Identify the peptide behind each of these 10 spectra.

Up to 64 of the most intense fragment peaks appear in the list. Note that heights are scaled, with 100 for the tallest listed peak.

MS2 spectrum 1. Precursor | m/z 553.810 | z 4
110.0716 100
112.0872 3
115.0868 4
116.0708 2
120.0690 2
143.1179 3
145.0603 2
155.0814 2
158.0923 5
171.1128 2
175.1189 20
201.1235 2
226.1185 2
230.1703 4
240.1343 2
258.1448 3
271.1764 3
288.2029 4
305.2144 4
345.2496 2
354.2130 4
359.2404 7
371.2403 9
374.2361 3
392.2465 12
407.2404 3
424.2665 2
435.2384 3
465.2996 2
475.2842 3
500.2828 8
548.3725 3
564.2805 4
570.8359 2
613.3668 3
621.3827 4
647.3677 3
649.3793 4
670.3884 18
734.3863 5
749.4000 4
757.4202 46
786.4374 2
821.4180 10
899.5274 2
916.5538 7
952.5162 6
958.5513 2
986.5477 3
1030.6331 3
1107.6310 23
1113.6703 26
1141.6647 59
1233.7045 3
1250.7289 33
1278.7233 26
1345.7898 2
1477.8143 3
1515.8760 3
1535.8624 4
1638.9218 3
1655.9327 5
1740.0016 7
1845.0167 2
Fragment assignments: y1 +R at 175.12, y2 +I at 288.20, y3 +M[Oxidation] at 435.24, y4 +E at 564.28, y6 +GL at 734.39, y7 +S at 821.42, b1 +[TMTpro]-S at 392.25, b4 +TPG at 647.37, b6 +LR at 916.55, b8 +PQ at 1141.66, b9 +H at 1278.72, b12 +LSG at 1535.86, y1-17 at 158.09, y2-17 at 271.18, y3-64 at 371.24, y4-64 at 500.28, y5-64 at 613.37, y6-64 at 670.39, y7-64 at 757.42, y15-64 at 1655.93, b2-18 at 475.28, b6-17 at 899.53, a2 at 465.30, a8 at 1113.67, a9 at 1250.73, internal-GL-28 at 143.12, internal-SG at 145.06, internal-PG at 155.08, internal-GL at 171.11, internal-LS at 201.12, internal-PQ at 226.12, internal-LSG-18 at 240.13, internal-LSG at 258.14, internal-PGLR at 424.27, internal-PGLRPQ at 649.38, imm(H) at 110.07, imm(R-17) at 112.09, cleaved tag at 305.21
Leading candidate: [TMTpro]-STPGLRPQHLSGLEM[Oxidation]IR 99%
From protein: RNA 3'-terminal phosphate cyclase (RTCA, O00442)

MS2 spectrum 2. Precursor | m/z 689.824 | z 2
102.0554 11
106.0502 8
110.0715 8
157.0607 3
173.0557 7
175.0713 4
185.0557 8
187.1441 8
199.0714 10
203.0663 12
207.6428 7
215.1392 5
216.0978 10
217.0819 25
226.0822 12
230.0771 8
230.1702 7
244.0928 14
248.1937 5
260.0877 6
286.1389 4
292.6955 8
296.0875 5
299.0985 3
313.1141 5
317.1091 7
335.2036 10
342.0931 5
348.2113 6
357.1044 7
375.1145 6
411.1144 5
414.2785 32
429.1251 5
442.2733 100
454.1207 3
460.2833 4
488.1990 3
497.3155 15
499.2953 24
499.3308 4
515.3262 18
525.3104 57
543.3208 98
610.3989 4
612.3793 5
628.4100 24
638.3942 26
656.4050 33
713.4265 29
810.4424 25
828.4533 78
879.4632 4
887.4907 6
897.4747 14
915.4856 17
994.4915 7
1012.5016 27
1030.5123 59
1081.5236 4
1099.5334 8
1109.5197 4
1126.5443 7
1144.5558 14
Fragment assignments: y1 +S at 106.05, b1 +[TMTpro]-H at 442.27, b2 +T at 543.32, b3 +L at 656.41, b4 +G at 713.43, b5 +D at 828.45, b6 +S at 915.49, b7 +D at 1030.51, b8 +N at 1144.56, y2-18 at 217.08, b2-18 at 525.31, b3-18 at 638.39, b5-18 at 810.44, b6-18 at 897.47, b7-18 at 1012.50, b8-18 at 1126.54, a1 at 414.28, a2 at 515.33, a3 at 628.41, a6 at 887.49, internal-GD at 173.06, internal-DS-28 at 175.07, internal-DS-18 at 185.06, internal-TL-28 at 187.14, internal-DS at 203.07, internal-TL at 215.14, internal-NE-28 at 216.10, internal-NE-18 at 226.08, internal-DN at 230.08, internal-NE at 244.09, internal-GDS at 260.09, internal-LGD at 286.14, internal-SDN-18 at 299.10, internal-SDN at 317.11, internal-GDSD at 375.11, imm(E) at 102.06, imm(H) at 110.07
Leading candidate: [TMTpro]-HTLGDSDNES 99%
From protein: Ferritin heavy chain (FTH1, P02794)

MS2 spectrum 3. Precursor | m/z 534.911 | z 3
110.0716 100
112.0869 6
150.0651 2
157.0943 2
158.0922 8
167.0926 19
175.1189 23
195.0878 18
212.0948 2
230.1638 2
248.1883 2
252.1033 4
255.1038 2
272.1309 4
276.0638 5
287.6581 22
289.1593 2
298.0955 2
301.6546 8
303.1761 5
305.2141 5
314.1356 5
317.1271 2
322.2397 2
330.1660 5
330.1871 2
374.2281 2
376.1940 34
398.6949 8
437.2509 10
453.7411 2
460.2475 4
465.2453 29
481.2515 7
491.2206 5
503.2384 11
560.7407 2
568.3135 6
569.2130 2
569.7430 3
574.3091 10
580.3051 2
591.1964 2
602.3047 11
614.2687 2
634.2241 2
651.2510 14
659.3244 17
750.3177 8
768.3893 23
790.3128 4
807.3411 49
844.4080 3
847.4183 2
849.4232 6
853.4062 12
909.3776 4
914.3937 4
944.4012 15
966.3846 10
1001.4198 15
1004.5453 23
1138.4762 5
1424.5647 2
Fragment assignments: y1 +R at 175.12, y2 +N at 289.16, y3 +S at 376.19, y4 +D at 491.22, y5 +C[Carbamidomethyl] at 651.25, y6 +V at 750.32, y7 +G at 807.34, y8 +H at 944.40, y9 +G at 1001.42, y10 +H at 1138.48, y10^2 at 569.74, b1 +[TMTpro]-C[Carbamidomethyl] at 465.25, b2 +H at 602.30, b2^2 at 301.65, b3 +G at 659.32, b3^2 at 330.17, b4^2 +H at 398.69, b5 +G at 853.41, b8^2 +VC[Carbamidomethyl]D at 614.27, y1-17 at 158.09, y5-17 at 634.22, y5-18^2 at 317.13, y7-17 at 790.31, y10-18^2 at 560.74, a1 at 437.25, a2 at 574.31, internal-HG-28 at 167.09, internal-HG at 195.09, internal-C[Carbamidomethyl]D at 276.06, imm(H) at 110.07, imm(R-17) at 112.09, cleaved tag at 305.21
Leading candidate: [TMTpro]-C[Carbamidomethyl]HGHGVC[Carbamidomethyl]DSNR 99%
From protein: Disintegrin and metalloproteinase domain-containing protein 15 (ADAM15, Q13444)

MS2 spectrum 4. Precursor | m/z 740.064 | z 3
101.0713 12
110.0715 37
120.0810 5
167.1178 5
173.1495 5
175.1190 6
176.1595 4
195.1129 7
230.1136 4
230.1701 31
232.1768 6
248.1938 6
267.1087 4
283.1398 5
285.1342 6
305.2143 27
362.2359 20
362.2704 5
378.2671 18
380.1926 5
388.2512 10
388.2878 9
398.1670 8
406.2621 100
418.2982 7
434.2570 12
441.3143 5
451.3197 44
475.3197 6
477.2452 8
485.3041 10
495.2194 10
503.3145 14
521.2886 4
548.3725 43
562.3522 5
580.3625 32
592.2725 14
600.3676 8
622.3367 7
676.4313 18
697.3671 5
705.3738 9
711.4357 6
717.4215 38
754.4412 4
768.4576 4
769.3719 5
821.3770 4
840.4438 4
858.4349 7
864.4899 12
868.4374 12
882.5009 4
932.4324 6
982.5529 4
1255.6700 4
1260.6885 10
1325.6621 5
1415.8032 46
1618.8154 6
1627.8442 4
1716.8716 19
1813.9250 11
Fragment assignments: y1 +K[TMTpro] at 451.32, y2 +E at 580.36, y3 +H at 717.42, y4 +F at 864.49, y11 at 1618.82, y12^2 +P at 858.43, b1 +[TMTpro]-T at 406.26, b2 +P at 503.31, b3 +P at 600.37, b5 +PG at 754.44, b6 +Q at 882.50, y2-18 at 562.35, b2-18 at 485.30, a1 at 378.27, a2 at 475.32, internal-PP-28 at 167.12, internal-PP at 195.11, internal-TQ at 230.11, internal-HE at 267.11, internal-PGQ at 283.14, internal-FH at 285.13, internal-PPGQ at 380.19, internal-PGQD at 398.17, internal-PPPGQ at 477.25, internal-PPGQD at 495.22, internal-PPPGQD at 592.27, imm(Q) at 101.07, imm(H) at 110.07, imm(F) at 120.08, cleaved tag at 305.21
Leading candidate: [TMTpro]-TPPPGQDTQQFHEK[TMTpro] 99%
From protein: A-kinase anchor protein 13 (AKAP13, Q12802)

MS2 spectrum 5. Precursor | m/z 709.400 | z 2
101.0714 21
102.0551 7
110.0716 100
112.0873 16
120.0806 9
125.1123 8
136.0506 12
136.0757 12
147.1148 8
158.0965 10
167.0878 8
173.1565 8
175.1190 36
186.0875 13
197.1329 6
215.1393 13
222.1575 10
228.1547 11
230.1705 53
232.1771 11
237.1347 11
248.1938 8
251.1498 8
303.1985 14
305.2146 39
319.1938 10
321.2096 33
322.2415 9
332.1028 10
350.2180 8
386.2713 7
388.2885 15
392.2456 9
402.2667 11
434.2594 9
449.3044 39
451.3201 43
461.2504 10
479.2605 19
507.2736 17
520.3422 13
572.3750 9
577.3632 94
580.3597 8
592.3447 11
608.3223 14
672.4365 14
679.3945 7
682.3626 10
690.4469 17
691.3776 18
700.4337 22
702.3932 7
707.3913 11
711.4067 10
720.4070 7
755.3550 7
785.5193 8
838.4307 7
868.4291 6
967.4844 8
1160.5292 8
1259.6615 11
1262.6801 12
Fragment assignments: y1 +K[TMTpro] at 451.32, y2 +E at 580.36, y3 +M at 711.41, b1 +[TMTpro]-S at 392.25, b2 +D at 507.27, b3 +T at 608.32, b4 +V at 707.39, b5 +M at 838.43, b6 +E at 967.48, a4 at 679.39, imm(E) at 102.06, cleaved tag at 305.21
Leading candidate: [TMTpro]-SDTVMEK[TMTpro] 90%
From protein: Abasic site processing protein HMCES (HMCES, Q96FZ2)

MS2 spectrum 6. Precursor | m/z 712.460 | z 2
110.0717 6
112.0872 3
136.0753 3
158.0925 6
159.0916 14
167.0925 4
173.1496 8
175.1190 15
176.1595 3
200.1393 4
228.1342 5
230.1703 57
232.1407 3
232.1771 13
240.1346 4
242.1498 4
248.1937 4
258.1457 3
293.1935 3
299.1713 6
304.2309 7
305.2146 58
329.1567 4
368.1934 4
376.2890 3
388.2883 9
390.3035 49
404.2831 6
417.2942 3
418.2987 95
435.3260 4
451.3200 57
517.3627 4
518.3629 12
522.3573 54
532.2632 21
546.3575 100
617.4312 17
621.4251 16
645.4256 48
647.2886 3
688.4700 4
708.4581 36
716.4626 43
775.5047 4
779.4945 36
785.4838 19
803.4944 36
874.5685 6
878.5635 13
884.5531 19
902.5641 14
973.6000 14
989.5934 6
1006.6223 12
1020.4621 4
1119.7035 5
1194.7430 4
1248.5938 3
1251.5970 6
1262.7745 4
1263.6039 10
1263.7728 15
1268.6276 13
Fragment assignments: y1 +K[TMTpro] at 451.32, y2 +A at 522.36, y3 +V at 621.43, y4 +S at 708.46, y5 +A at 779.49, y6 +V at 878.56, y7 +Q at 1006.62, b1 +[TMTpro]-L at 418.30, b2 +Q at 546.36, b3 +V at 645.43, b4 +A at 716.46, b5 +S at 803.49, b6 +V at 902.56, b7 +A at 973.60, y7-17 at 989.59, b5-18 at 785.48, b6-18 at 884.55, a1 at 390.30, a2 at 518.36, a3 at 617.43, a4 at 688.47, a5 at 775.50, a6 at 874.57, internal-QV-28 at 200.14, internal-QV at 228.13, internal-VAS-18 at 240.13, internal-VAS at 258.15, internal-QVA at 299.17, cleaved tag at 305.21
Leading candidate: [TMTpro]-LQVASVAK[TMTpro] 99%
From protein: Cytosolic arginine sensor for mTORC1 subunit 2 (CASTOR2, A6NHX0)

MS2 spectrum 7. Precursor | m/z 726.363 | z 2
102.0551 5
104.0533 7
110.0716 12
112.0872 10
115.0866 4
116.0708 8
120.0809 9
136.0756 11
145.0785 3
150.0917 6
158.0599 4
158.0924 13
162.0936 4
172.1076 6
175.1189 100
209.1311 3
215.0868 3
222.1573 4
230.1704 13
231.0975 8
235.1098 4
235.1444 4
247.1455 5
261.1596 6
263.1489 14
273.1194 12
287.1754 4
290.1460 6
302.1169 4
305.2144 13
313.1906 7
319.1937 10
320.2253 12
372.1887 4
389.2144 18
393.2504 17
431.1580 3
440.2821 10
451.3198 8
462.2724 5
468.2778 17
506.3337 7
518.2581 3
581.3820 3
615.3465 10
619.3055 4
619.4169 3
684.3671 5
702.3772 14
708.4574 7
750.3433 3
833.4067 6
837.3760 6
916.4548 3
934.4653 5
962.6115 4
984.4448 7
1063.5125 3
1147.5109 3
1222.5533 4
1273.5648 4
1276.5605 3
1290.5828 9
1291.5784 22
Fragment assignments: y1 +R at 175.12, y2 +D at 290.15, y3 +V at 389.21, y4 +E at 518.26, y5 +T at 619.31, y6 +M at 750.34, y7 +S at 837.38, y8 +F at 984.44, b1 +[TMTpro]-Y at 468.28, b2 +F at 615.35, b3 +S at 702.38, b5 +MT at 934.47, b6 +E at 1063.51, y1-17 at 158.09, y2-17 at 273.12, y3-17 at 372.19, b3-18 at 684.37, b5-18 at 916.45, a1 at 440.28, internal-TE at 231.10, internal-FS at 235.11, imm(E) at 102.06, imm(M) at 104.05, imm(R-17) at 112.09, imm(F) at 120.08, imm(Y) at 136.08, cleaved tag at 305.21
Leading candidate: [TMTpro]-YFSMTEVDR 99%
From protein: Arginase-1 (ARG1, P05089)

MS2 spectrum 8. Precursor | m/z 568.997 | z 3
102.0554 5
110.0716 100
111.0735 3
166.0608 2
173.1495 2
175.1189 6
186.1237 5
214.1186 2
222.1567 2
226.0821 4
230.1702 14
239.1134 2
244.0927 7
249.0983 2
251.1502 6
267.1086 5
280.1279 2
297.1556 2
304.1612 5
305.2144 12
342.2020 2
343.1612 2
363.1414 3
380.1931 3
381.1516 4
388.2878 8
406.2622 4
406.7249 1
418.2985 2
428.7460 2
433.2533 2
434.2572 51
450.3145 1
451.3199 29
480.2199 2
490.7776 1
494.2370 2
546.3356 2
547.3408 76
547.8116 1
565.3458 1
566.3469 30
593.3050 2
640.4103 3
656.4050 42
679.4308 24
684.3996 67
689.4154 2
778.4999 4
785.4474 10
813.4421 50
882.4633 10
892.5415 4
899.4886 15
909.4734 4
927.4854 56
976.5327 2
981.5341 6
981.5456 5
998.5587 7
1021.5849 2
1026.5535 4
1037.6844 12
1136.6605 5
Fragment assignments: y1 +K[TMTpro] at 451.32, y2 +D at 566.35, y3 +L at 679.43, y4 +V at 778.50, y5 +N at 892.54, y6 +E at 1021.58, b1 +[TMTpro]-E at 434.26, b2 +L at 547.34, b3 +H at 684.40, b4 +E at 813.44, b5 +N at 927.49, b6 +V at 1026.55, b5-18 at 909.47, a1 at 406.26, a3 at 656.41, a4 at 785.45, a5 at 899.49, a6 at 998.56, internal-NV-28 at 186.12, internal-NV at 214.12, internal-EN-18 at 226.08, internal-HE-28 at 239.11, internal-EN at 244.09, internal-HE-18 at 249.10, internal-LH at 251.15, internal-HE at 267.11, internal-ENV at 343.16, internal-HEN-18 at 363.14, internal-LHE at 380.19, internal-HEN at 381.15, internal-HENV at 480.22, internal-LHEN at 494.24, imm(E) at 102.06, imm(H) at 110.07, cleaved tag at 305.21, imm(H)+i at 111.07
Leading candidate: [TMTpro]-ELHENVLDK[TMTpro] 99%
From protein: 17S U2 SnRNP complex component HTATSF1 (HTATSF1, O43719)

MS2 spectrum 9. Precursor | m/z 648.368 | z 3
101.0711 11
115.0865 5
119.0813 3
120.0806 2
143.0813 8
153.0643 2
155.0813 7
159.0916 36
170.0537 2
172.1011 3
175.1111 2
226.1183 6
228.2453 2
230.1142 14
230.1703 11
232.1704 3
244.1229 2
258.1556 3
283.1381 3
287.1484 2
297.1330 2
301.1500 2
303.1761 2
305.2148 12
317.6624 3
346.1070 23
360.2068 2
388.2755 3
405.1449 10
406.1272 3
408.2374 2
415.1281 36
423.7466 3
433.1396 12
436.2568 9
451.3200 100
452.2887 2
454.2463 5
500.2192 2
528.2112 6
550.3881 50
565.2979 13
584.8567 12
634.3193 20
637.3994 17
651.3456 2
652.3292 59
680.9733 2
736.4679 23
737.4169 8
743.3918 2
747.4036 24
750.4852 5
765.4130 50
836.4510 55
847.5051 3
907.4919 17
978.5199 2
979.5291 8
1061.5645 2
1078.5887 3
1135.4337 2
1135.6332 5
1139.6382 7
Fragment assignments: y1 +K[TMTpro] at 451.32, y2 +V at 550.39, y3 +W at 736.47, b1 +[TMTpro]-M at 436.26, b2 +E at 565.30, b3 +S at 652.33, b4 +I at 765.41, b5 +A at 836.45, b6 +A at 907.49, b7 +A at 978.52, y4-17 at 847.51, b3-18 at 634.32, b4-18 at 747.40, b8-18 at 1061.56, a4 at 737.42, internal-AA-28 at 115.09, internal-AA at 143.08, internal-TQ at 230.11, internal-ATQ-18 at 283.14, internal-ATQ at 301.15, imm(Q) at 101.07, imm(W) at 159.09, cleaved tag at 305.21
Leading candidate: [TMTpro]-MESIAAATQWVK[TMTpro] 99%
From protein: 17-beta-hydroxysteroid dehydrogenase type 6 (HSD17B6, O14756)

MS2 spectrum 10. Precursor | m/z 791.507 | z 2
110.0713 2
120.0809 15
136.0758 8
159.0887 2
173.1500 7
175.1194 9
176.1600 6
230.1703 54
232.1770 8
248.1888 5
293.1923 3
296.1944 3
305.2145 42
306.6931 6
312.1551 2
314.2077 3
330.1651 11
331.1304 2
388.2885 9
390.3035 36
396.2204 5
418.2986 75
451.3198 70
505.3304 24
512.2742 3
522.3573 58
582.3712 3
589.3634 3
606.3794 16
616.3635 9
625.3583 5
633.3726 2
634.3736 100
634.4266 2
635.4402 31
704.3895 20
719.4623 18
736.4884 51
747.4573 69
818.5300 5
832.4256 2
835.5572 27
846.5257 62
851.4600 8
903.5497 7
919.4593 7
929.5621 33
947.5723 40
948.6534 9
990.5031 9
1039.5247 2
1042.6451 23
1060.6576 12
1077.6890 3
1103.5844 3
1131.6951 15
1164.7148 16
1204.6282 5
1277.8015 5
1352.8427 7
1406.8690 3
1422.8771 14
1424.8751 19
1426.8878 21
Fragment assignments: y1 +K[TMTpro] at 451.32, y2 +A at 522.36, y3 +L at 635.44, y4 +T at 736.49, y5 +V at 835.56, y7 +EI at 1077.69, y8 +S at 1164.71, b1 +[TMTpro]-L at 418.30, b2 +S at 505.33, b3 +E at 634.37, b4 +I at 747.46, b5 +V at 846.53, b6 +T at 947.57, b7 +L at 1060.66, b8 +A at 1131.70, y4-17 at 719.46, y5-17 at 818.53, b3-18 at 616.36, b6-18 at 929.56, b7-18 at 1042.65, a1 at 390.30, a3 at 606.38, internal-IVT-18 at 296.19, internal-SEI-18 at 312.16, internal-IVT at 314.21, internal-SEI at 330.17, cleaved tag at 305.21
Leading candidate: [TMTpro]-LSEIVTLAK[TMTpro] 99%
From protein: Succinate--CoA ligase [ADP-forming] subunit beta, mitochondrial (SUCLA2, Q9P2R7)

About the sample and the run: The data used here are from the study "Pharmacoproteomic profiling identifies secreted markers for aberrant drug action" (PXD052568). The sample was obtained from Homo sapiens. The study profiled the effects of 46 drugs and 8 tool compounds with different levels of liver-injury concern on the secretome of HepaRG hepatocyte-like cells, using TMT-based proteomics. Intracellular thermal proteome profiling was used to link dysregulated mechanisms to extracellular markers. For digestion, trypsin was used.